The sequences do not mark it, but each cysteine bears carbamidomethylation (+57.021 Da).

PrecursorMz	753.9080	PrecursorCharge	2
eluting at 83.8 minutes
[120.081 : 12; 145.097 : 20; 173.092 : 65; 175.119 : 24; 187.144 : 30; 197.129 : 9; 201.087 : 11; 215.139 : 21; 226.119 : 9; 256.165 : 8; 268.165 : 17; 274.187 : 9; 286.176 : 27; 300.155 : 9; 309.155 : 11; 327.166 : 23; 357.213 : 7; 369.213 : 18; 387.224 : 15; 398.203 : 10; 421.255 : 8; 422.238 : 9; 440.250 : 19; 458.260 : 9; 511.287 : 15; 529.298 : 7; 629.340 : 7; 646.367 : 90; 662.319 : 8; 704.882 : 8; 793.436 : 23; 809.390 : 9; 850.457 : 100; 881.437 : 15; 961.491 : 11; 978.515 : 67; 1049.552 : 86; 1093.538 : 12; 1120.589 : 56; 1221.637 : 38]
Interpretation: TALTAAQGFPQFVR, high, 99%
Mods: none | Formula: C69H107N19O19 | Calculated mass: 1505.7991 Da | Error: +1.6 ppm | Share of listed intensity explained: 86% | Bonds covered: 11 of 13 | Source protein: Ring finger protein (A0A0F7SJC1) | Protein positions: 729-742 | Taxon: Phaffia rhodozyma | Neutral mass: 1505.801 Da
Peak identities: 175.12 = y1 +R, 274.19 = y2 +V, 421.26 = y3 +F, 646.37 = y5 +PQ, 793.44 = y6 +F, 850.46 = y7 +G, 978.52 = y8 +Q, 1049.55 = y9 +A, 1120.59 = y10 +A, 1221.64 = y11 +T, 173.09 = b2 +TA, 286.18 = b3 +L, 387.22 = b4 +T, 458.26 = b5 +A, 529.30 = b6 +A, 629.34 = y5-NH3, 961.49 = y8-NH3, 268.17 = b3-H2O, 369.21 = b4-H2O, 440.25 = b5-H2O, 511.29 = b6-H2O, 145.10 = a2, 187.14 = int. LT-CO, 197.13 = int. LT-H2O, 215.14 = int. LT, 226.12 = int. PQ, 357.21 = int. ALTA, 120.08 = immonium F

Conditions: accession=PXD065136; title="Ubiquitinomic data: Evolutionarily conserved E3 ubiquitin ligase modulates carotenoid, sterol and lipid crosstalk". Sample organism: Phaffia rhodozyma. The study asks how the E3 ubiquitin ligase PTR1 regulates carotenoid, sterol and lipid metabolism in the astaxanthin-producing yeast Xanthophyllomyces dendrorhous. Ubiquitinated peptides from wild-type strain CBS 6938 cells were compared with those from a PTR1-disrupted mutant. The sample: strain: CBS 6938; genotype: wild type; material: cells; time: 12 h culture; extract: K-ε-GG ubiquitin remnant peptide enrichment. Proteolytic enzyme: trypsin. Fragmentation was carried out by HCD, with Q Exactive HF-X as the instrument.